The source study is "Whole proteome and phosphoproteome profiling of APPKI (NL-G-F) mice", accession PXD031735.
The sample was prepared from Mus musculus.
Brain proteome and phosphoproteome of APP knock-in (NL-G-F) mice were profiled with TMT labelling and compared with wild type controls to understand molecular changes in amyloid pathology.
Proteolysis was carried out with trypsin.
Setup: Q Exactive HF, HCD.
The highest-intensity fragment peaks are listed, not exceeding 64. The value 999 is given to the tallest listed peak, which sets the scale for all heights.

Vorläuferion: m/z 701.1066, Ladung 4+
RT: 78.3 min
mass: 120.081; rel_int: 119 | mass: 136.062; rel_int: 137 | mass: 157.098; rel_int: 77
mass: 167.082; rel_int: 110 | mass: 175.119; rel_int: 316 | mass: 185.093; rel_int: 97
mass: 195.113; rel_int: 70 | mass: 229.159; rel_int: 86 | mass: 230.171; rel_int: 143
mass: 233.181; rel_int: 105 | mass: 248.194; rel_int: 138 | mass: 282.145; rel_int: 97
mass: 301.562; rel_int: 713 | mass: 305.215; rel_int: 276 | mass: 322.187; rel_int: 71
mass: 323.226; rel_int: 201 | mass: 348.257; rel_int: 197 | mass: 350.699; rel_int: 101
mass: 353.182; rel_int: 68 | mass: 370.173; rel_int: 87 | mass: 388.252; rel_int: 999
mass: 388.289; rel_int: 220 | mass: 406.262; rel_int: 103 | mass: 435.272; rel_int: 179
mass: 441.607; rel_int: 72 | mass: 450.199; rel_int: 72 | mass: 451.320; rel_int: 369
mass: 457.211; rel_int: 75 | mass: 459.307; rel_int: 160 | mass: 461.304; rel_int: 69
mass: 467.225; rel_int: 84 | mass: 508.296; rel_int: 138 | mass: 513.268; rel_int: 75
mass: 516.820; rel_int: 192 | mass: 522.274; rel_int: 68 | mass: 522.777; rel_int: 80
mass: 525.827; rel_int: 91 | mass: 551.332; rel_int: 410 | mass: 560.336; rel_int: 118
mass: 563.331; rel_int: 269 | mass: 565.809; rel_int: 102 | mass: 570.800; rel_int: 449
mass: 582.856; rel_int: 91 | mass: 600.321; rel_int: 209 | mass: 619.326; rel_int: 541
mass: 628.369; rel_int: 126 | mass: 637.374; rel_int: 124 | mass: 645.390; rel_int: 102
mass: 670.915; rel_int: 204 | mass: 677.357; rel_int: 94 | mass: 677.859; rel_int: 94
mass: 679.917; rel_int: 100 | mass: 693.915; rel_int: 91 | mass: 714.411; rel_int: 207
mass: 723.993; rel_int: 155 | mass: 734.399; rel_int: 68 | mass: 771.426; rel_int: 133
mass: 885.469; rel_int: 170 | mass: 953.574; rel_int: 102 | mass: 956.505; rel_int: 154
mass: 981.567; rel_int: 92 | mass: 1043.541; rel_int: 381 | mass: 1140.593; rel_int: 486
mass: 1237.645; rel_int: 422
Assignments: y1 175.119, y2 322.187, y3 435.272, y4 563.331, y5^2 350.699, y6 771.426, y7 885.469, y8 956.505, y9 1043.541, y9^2 522.274, y10 1140.593, y10^2 570.800, y11 1237.645, y11^2 619.326, b3^2 508.296, b4^2 565.809, y9-18^2 513.268, b3-98^2 459.307, b4-98^2 516.820, b5-98^2 600.321, b7-98^2 677.357, PS-28 internal 157.098, PS-18 internal 167.082, PS internal 185.093, PP internal 195.113, PPS internal 282.145, PPSA internal 353.182, PSAN internal 370.173, PPSAN internal 467.225, PK[TMTpro]D internal 645.390, F immonium 120.081, intact tag 305.215, y9^2 M+1 522.777, b7-98^2 M+1 677.859
Possible sequences: {"[TMTpro]-T[Phospho]PK[TMTpro]DS[Phospho]PGIPPSANAHQLFR": "firm, 99%"}
Chemical formula: C106[13C]14H193N29[15N]4O39P2; Calculated mass: 2800.3960 Da; Matched intensity: 52%; Protein match: Ribosomal protein S6 kinase alpha-3 (Rps6ka3, P18654); Protein's organism: Mus musculus; Observed mass: 2800.397 Da